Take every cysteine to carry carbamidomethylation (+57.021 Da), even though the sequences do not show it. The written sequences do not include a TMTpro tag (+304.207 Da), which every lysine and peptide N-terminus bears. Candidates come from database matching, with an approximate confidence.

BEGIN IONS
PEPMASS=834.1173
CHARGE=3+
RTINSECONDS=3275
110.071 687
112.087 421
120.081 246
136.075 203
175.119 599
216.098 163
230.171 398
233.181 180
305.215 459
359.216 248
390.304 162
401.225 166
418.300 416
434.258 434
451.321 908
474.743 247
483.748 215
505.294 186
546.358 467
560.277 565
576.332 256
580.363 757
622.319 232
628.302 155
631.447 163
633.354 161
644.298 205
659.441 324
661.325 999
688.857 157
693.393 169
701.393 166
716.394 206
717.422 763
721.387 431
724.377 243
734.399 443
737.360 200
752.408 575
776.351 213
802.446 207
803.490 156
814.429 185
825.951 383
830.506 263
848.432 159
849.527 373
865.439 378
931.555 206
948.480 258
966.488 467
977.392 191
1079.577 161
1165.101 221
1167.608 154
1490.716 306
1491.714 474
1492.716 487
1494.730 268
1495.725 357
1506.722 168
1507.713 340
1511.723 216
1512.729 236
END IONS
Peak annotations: [(110.071, "imm H"), (120.081, "imm F"), (305.215, "cleaved tag"), (359.216, "y3²⁺"), (434.258, "b1"), (451.321, "y1"), (505.294, "b2"), (576.332, "b3"), (580.363, "y2"), (633.354, "b4"), (716.394, "b5-H2O"), (717.422, "y3"), (734.399, "b5"), (830.506, "y4"), (865.439, "b6"), (931.555, "y5"), (948.480, "b7-H2O"), (966.488, "b7"), (1079.577, "b8")]
Proposed peptides:
1) EAAGTMTLSQFQTLHEK (firm, 99%)
Molecular formula: C97[13C]14H180N24[15N]4O34S
Theoretical neutral mass: 2499.3289 Da
Share of listed intensity explained: 36%
Backbone bonds with an ion: 13 of 16
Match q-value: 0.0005
Species: Homo sapiens
Neutral mass: 2499.330 Da
Order taken from the database: S9-Q12

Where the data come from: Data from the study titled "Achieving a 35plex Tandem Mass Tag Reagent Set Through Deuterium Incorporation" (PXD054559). The sample comes from Homo sapiens. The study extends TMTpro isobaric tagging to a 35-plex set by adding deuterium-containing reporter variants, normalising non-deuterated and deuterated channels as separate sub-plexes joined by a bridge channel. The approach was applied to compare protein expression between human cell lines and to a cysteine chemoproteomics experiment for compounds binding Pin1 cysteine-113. Recorded for this sample: material: cells. Proteolytic enzyme: trypsin. Fragmentation was done with HCD.